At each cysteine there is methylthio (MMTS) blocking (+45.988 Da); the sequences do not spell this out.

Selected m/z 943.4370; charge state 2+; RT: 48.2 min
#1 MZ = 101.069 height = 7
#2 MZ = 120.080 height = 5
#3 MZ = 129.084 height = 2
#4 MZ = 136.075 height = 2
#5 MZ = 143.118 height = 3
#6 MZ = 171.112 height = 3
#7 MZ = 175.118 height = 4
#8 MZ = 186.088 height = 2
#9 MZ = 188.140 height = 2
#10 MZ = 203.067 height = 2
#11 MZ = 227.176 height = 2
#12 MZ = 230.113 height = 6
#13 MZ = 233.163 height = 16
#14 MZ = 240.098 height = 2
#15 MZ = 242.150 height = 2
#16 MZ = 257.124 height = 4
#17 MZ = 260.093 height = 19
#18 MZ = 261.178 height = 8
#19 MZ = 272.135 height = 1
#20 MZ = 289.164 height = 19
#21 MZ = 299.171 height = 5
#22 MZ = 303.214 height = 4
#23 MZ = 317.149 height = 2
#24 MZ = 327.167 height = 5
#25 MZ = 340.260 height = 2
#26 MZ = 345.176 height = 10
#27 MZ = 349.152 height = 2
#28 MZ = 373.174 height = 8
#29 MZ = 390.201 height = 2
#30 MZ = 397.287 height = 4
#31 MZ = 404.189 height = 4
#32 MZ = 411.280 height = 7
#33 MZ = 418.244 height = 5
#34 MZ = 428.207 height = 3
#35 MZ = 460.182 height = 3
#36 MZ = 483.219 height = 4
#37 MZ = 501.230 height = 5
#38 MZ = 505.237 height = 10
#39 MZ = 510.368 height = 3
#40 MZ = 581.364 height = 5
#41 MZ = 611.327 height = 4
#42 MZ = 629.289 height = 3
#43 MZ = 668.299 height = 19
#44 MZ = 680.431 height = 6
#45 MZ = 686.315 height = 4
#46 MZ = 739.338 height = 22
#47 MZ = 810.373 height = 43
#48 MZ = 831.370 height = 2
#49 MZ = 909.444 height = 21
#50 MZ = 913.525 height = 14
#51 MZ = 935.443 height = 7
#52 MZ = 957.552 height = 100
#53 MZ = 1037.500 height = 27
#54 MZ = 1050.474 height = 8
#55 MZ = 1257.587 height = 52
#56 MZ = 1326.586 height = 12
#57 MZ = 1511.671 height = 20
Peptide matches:
1. SDGLQQGYQVAAYTDNR - 0.99
Elemental formula: C79H120N24O30; Mass error: -0.4 ppm; Explained intensity: 50%; Bonds covered: 14 of 16; Precursor neutral mass: 1884.859 Da; Residues whose order the peaks leave open: S1-D2, G3-L4
Ions assigned: Imm-Y 136.08; internal-GL-CO 143.12; internal-GL 171.11; y1 175.12; internal-QG 186.09; b2 203.07; internal-LQ 242.15; internal-QQ 257.12; y2-NH3 272.14; y2 289.16; internal-GLQ 299.17; a4 345.18; internal-QGY 349.15; b4 373.17; y3 404.19; b5-H2O 483.22; b5 501.23; y4 505.24; b6 629.29; y5 668.30; b7 686.32; y6 739.34; y7 810.37; b8-H2O 831.37; y8 909.44; y9 1037.50; y11 1257.59

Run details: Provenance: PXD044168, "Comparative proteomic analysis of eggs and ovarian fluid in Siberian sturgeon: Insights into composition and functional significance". The sample was prepared from Acipenser baerii. Egg proteins extracted in urea/CHAPS lysis buffer; FASP digestion with TCEP/MMTS and trypsin; Evosep One 88 min gradient on C18 AQ column; Orbitrap Exploris 480 data-dependent acquisition, top 40, HCD NCE 30%. The digest was prepared with trypsin. The instrument used was Orbitrap Exploris 480.